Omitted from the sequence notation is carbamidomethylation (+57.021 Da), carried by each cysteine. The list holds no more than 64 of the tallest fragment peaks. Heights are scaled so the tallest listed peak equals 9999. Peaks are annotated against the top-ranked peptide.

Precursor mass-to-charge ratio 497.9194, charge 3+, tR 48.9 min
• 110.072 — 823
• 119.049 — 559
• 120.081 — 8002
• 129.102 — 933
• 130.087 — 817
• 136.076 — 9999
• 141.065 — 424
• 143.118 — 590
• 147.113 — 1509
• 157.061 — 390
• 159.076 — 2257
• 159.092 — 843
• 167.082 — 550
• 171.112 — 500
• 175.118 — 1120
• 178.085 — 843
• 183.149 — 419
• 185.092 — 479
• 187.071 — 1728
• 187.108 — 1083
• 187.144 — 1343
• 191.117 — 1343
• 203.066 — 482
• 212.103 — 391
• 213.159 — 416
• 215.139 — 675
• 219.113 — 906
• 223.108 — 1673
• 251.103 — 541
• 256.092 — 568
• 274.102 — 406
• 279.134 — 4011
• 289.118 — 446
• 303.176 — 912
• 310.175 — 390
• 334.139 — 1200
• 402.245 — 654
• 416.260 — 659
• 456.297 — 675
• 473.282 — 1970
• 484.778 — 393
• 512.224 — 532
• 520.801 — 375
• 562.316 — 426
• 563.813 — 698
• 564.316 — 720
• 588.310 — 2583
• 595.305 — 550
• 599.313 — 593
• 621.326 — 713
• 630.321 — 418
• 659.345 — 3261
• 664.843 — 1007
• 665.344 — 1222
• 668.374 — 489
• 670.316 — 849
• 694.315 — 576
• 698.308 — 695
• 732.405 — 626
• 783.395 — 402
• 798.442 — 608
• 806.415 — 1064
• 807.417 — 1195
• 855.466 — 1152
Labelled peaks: y1 +K 147.11, y5 562.32, y7 +HV 798.44, y8 +G 855.47, y9^2+ +L 484.78, y11^2+ +SA 563.81, y12^2+ +N[Deamidated] 621.33, y13^2+ +S 664.84, b2 +YS 251.10, y1-H2O 129.10, y1-NH3 130.09, a2 223.11, internal N[Deamidated]SA-H2O 256.09, internal N[Deamidated]SA 274.10, imm. H 110.07, imm. Y 136.08, y11^2+ isotope 564.32, y13^2+ isotope 665.34
Plausible peptides:
#1 YSN[Deamidated]SALGHVNSTIK - 0.95
Modifications: deamidation on N3
Calculated monoisotopic mass: 1490.7365 Da
Explained intensity: 32%
Bonds covered: 8 of 13
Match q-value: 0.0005
Protein's organism: Mus musculus
Observed mass: 1490.736 Da

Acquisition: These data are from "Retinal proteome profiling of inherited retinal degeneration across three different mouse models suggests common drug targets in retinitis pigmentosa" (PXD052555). The sample under study is from Mus musculus. Sample details: material: retina; genotype: Pde6b rd10 homozygous; health: retinitis pigmentosa model; time: postnatal day 38; setting: dark rearing to postnatal day 28, then cyclic light rearing for 9 days; sex: male. Enzyme: trypsin. Acquisition: HCD on Q Exactive.